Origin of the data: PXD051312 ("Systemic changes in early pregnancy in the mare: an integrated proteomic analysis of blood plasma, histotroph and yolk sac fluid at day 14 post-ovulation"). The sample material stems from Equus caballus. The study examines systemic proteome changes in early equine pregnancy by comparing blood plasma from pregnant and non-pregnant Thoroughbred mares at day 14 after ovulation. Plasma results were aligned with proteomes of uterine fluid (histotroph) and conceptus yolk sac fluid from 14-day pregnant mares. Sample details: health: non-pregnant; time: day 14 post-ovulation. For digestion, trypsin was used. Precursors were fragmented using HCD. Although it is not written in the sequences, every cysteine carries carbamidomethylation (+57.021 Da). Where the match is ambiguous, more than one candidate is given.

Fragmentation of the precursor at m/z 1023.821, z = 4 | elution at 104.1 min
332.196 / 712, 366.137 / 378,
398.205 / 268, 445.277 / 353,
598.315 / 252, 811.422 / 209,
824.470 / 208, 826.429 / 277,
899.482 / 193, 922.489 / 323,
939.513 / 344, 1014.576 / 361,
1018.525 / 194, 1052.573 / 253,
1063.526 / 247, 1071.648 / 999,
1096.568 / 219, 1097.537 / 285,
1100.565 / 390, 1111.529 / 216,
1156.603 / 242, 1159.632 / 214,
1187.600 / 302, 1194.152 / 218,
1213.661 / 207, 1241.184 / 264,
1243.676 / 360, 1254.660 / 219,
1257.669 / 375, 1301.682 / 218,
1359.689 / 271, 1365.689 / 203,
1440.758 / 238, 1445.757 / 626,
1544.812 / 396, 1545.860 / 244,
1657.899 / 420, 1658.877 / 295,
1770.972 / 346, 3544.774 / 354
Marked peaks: 332.196 = b3; 398.205 = int. PNSV; 445.277 = b4; 598.315 = int. PNSVSL; 1071.648 = y10; 1100.565 = b10; 1213.661 = b11; 1241.184 = y24++; 1243.676 = y12; 1445.757 = y14; 1544.812 = y15; 1657.899 = y16; 1770.972 = y17
Peptide matches:
1. AIFILNEANNLGLLDPNSVSLIILVSDGDPTVGELKLSK - 90%
Calculated monoisotopic mass: 4091.2406 Da; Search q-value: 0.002; Organism: Equus caballus; Measured neutral mass: 4091.255 Da